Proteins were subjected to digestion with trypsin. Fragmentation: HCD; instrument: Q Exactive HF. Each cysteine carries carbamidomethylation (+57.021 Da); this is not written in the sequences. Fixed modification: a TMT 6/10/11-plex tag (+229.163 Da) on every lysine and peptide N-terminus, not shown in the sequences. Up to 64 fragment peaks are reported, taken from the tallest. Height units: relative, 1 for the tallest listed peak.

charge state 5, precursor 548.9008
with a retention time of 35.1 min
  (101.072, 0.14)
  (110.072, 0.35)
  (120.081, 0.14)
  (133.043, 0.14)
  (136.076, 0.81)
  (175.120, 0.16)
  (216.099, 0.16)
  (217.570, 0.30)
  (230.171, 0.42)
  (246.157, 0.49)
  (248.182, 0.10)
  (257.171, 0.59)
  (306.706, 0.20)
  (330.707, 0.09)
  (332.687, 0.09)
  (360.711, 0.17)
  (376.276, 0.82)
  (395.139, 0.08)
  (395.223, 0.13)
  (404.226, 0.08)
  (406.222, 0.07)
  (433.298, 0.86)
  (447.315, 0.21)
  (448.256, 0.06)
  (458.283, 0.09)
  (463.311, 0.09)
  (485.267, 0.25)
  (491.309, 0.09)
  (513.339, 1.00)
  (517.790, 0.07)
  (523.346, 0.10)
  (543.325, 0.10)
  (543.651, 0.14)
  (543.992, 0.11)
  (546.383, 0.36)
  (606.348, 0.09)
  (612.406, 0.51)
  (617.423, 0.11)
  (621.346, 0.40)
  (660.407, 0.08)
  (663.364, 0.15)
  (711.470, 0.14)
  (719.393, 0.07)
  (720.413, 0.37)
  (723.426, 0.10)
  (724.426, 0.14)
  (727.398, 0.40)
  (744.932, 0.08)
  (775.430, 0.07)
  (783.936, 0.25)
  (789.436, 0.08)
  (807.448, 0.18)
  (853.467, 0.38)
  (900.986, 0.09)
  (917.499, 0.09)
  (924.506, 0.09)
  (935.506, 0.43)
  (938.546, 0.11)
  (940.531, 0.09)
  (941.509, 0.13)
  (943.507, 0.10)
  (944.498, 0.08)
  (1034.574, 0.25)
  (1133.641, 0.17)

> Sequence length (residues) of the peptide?
18 amino acid residues.

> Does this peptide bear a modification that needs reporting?
No, none to report.

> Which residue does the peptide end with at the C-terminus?
It is lysine (K).

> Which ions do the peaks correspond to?
101.07 -> immonium Q, 110.07 -> immonium H, 133.04 -> immonium C(cam), 136.08 -> immonium Y, 230.17 -> tag ion, 376.28 -> y1, 395.14 -> int YAC, 433.30 -> y2, 485.27 -> b9³⁺, 546.38 -> y3, 606.35 -> b7²⁺, 617.42 -> y4, 663.36 -> b8²⁺, 727.40 -> b9²⁺, 775.43 -> b10-NH3²⁺, 783.94 -> b10²⁺, 900.99 -> b12²⁺

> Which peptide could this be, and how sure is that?
KDHADVSNQLYACYAIGK, probability 98%
Likely interfering peptide: DLYVSQVVHK [z=3] - 458.28 -> b2, 513.34 -> y2, 612.41 -> y3, 621.35 -> b3, 711.47 -> y4, 720.41 -> b4, 807.45 -> b5, 935.51 -> b6, 1034.57 -> b7, 1133.64 -> b8